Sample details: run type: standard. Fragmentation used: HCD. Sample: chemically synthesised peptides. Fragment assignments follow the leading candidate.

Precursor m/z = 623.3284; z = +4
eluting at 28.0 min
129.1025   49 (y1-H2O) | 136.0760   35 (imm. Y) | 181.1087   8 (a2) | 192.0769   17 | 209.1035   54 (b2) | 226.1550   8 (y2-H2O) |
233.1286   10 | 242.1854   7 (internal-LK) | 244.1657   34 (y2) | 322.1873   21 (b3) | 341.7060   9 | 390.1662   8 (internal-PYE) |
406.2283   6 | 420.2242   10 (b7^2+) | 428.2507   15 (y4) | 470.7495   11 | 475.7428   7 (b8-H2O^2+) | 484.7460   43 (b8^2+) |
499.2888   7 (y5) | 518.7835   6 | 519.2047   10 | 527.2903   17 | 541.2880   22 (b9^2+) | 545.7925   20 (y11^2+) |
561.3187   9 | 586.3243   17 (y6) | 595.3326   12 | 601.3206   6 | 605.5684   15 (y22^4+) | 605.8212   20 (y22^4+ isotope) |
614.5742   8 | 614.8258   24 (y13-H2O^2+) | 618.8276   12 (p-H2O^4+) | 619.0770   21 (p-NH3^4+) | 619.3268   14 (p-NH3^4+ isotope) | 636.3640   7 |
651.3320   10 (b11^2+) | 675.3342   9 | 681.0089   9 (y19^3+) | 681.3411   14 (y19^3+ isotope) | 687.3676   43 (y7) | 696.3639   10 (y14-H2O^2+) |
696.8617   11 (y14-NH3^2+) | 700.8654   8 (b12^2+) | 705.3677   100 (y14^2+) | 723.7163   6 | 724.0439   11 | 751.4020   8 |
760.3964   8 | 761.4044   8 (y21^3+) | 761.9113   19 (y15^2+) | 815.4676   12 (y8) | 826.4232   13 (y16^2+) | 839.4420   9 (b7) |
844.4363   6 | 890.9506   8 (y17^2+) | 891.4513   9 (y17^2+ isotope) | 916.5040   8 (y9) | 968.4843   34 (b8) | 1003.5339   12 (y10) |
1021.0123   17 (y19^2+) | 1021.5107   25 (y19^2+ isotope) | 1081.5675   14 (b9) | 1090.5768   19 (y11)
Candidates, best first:
1. AHLKPYEEIYGVSSTKTSAPSPK [0.99]
PTMs: none
Formula: C112H176N28O36
Share of listed intensity explained: 83%
Backbone bonds with an ion: 18 of 22
Measured neutral mass: 2489.284 Da
Residues the ladder does not order: P5-Y6, Y10-G11, P20-S21, P22-K23